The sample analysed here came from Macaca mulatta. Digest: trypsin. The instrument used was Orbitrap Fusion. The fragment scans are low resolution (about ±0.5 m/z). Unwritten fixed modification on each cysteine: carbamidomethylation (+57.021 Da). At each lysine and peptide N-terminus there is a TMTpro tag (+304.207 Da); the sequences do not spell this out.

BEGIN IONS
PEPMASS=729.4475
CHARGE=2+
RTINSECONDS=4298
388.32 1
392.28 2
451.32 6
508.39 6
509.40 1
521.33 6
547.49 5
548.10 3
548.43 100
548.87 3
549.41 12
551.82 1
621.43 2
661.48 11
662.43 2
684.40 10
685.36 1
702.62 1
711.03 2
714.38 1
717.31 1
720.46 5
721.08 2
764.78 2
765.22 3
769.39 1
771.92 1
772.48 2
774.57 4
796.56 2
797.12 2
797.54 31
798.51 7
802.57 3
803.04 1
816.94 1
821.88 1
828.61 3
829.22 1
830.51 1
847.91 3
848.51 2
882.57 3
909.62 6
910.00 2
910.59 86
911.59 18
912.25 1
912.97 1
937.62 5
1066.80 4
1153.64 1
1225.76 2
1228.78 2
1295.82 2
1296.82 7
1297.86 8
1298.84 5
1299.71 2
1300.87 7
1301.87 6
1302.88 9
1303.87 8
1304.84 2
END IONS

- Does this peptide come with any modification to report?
  No modification to report.

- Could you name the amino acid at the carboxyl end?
  K, that is, lysine.

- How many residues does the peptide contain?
  Its length is 7 residues.

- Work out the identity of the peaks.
  b1 = 392.28, y1 = 451.32, b2 = 521.33, y2 = 548.43, y3 = 661.48, y3 M+1 = 662.43, b3 = 684.40, b3 M+1 = 685.36, precursor-H2O^2 = 720.46, y4 = 774.57, b4 = 797.54, b4 M+1 = 798.51, a5 = 882.57, b5 = 910.59, b5 M+1 = 911.59, y5 = 937.62, y6 = 1066.80

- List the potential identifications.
  SEYLIPK
Certainty: secure
Close rivals: none found